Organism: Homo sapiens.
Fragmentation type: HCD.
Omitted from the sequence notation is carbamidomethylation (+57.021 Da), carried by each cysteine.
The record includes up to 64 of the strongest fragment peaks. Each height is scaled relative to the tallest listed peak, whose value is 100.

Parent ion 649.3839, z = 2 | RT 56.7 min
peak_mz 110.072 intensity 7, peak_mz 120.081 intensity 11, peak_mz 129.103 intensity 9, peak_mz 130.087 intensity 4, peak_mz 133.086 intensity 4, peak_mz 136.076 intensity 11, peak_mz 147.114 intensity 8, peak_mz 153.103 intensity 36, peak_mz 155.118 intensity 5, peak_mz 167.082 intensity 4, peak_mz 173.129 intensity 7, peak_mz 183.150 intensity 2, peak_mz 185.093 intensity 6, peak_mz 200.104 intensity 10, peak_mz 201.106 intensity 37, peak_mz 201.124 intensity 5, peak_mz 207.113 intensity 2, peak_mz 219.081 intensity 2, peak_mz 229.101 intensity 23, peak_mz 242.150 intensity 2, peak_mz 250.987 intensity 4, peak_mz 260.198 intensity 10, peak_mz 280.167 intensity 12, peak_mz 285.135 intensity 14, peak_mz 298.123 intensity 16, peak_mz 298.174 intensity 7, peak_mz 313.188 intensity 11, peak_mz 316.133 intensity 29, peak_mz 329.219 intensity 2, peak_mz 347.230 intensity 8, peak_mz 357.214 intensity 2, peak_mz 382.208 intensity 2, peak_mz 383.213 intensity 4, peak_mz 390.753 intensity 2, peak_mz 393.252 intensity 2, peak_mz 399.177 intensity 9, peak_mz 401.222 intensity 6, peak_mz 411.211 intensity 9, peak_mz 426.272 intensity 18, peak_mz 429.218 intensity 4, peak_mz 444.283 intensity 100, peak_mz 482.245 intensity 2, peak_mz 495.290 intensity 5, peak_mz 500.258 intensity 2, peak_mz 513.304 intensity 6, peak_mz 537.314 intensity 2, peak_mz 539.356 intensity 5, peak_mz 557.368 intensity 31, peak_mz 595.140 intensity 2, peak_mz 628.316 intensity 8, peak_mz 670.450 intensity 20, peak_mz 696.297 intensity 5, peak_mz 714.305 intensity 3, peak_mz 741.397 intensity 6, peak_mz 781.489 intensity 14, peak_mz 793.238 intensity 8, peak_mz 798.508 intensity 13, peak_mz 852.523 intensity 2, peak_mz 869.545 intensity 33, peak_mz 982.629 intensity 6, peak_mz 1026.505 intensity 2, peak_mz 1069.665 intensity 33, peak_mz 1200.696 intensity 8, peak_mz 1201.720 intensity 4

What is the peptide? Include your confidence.
PMSIAQILPSLK
Probability: 0.99

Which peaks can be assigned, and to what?
129.103: y1-H2O
130.087: y1-NH3
147.114: y1
167.082: internal PS-H2O
173.129: internal SI-CO
185.093: internal PS
200.104: internal AQ
201.106: a2
201.124: internal SI
219.081: internal MS
229.101: b2
242.150: internal QI
260.198: y2
280.167: internal LPS-H2O
298.123: b3-H2O
298.174: internal LPS
313.188: internal IAQ
316.133: b3
329.219: y3-H2O
347.230: y3
390.753: y7-H2O 2+
401.222: a4
411.211: b4-H2O
426.272: y4-H2O
429.218: b4
444.283: y4
482.245: b5-H2O
500.258: b5
539.356: y5-H2O
557.368: y5
628.316: b6
670.450: y6
741.397: b7
781.489: y7-NH3
798.508: y7
852.523: y8-NH3
869.545: y8
982.629: y9
1069.665: y10
1200.696: y11